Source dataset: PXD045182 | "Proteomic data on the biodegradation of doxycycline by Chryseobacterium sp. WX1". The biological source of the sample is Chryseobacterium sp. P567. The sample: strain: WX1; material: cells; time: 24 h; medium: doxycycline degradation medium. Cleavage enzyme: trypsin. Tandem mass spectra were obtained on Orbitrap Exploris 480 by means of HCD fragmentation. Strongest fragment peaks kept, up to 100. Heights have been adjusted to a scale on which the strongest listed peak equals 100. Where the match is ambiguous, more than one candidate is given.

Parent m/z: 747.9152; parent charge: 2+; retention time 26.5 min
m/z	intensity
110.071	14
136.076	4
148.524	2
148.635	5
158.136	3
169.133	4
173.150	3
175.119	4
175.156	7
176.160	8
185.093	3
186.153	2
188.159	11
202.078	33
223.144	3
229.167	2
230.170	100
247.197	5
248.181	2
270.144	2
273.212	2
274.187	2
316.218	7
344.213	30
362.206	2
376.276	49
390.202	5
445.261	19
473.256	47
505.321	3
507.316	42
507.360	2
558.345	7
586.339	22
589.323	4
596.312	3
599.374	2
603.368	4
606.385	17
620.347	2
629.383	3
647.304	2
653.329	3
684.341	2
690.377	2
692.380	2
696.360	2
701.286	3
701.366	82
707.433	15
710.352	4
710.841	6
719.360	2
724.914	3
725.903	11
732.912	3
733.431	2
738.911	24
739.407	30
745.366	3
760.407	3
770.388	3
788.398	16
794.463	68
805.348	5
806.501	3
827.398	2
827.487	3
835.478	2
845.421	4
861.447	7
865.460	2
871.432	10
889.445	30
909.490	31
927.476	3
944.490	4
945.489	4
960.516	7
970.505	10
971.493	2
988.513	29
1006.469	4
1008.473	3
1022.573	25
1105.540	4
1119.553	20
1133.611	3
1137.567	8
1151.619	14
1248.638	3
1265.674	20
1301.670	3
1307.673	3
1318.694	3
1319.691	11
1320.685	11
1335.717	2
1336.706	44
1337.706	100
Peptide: [TMT6plex]-NELDSTVMK[TMT6plex]
Chance of being right: 99%
Modified residues: a TMT 6/10/11-plex tag on the N-terminus and a TMT 6/10/11-plex tag on K9; Matched intensity: 63%; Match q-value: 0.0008
Fragment matches:
- 376.276: y1 +K[TMT6plex]
- 507.316: y2 +M
- 606.385: y3 +V
- 707.433: y4 +T
- 794.463: y5 +S
- 909.490: y6 +D
- 1022.573: y7 +L
- 1151.619: y8 +E
- 344.213: b1 +[TMT6plex]-N
- 473.256: b2 +E
- 586.339: b3 +L
- 701.366: b4 +D
- 788.398: b5 +S
- 889.445: b6 +T
- 988.513: b7 +V
- 1119.553: b8 +M
- 1133.611: y8-18
- 684.341: b4-17
- 770.388: b5-18
- 871.432: b6-18
- 970.505: b7-18
- 971.493: b7-17
- 316.218: a1
- 445.261: a2
- 558.345: a3
- 760.407: a5
- 861.447: a6
- 960.516: a7
- 738.911: precursor-18^2
- 739.407: precursor-17^2
- 230.170: intact tag